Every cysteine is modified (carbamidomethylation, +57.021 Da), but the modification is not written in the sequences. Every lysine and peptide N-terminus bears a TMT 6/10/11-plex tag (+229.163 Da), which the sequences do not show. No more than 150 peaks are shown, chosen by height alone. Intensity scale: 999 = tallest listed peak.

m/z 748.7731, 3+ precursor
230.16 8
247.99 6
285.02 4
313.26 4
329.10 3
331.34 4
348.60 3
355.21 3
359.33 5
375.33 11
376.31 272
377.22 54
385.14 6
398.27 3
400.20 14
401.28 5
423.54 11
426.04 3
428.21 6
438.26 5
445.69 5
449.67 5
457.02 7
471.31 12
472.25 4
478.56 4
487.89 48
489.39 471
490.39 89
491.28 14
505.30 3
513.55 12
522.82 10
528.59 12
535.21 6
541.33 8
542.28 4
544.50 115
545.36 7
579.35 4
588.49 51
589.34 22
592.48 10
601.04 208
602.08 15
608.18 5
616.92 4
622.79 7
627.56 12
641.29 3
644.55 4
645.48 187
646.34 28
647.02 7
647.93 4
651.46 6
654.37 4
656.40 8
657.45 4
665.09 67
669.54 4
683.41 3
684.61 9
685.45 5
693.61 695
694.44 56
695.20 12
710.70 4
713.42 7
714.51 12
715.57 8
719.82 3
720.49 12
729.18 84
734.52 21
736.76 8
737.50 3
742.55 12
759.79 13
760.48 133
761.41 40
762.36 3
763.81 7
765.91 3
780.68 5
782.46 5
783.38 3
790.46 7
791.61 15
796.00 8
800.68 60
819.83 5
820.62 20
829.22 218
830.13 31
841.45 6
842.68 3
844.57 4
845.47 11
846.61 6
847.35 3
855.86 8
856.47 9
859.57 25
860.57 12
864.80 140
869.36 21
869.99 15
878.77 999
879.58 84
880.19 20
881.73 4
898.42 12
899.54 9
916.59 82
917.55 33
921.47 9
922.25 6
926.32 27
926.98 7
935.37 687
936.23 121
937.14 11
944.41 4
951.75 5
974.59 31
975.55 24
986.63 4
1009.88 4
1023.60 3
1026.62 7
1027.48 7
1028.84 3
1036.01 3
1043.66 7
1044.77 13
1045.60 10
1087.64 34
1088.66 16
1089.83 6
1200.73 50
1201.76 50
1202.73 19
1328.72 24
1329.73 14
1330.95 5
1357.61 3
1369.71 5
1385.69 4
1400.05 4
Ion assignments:
- 376.31: y_1
- 377.22: y_1 13C
- 487.89: b_7^2
- 489.39: y_2
- 490.39: y_2 13C
- 544.50: b_8^2
- 588.49: y_3
- 589.34: y_3 13C
- 601.04: b_9^2
- 645.48: y_4
- 646.34: y_4 13C
- 665.09: b_10^2
- 693.61: b_11^2
- 760.48: y_5
- 761.41: y_5 13C
- 800.68: b_13^2
- 829.22: b_14^2
- 859.57: y_6
- 860.57: y_6 13C
- 878.77: b_15^2
- 916.59: y_7
- 917.55: y_7 13C
- 935.37: b_16^2
- 974.59: b_7
- 975.55: b_7 13C
- 1087.64: b_8
- 1088.66: b_8 13C
- 1200.73: b_9
- 1328.72: b_10
- 1329.73: b_10 13C
Proposed peptides: {"LQGSVMELLQGVDGVIK": "99%"}
Formula: C94[13C]8H176N22[15N]2O29S; Cleavages seen: 10 of 16; Protein: Tripartite motif-containing protein 5 (TRIM5, Q9C035); Protein positions: 239-255; Residues whose order the peaks leave open: L1-E7

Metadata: Biological source: Homo sapiens. Experimental condition: fraction: 2. The sample was digested using trypsin. Spectra from Orbitrap Fusion Lumos, fragmentation method CID. MS2 resolution: low (0.5 m/z tolerance).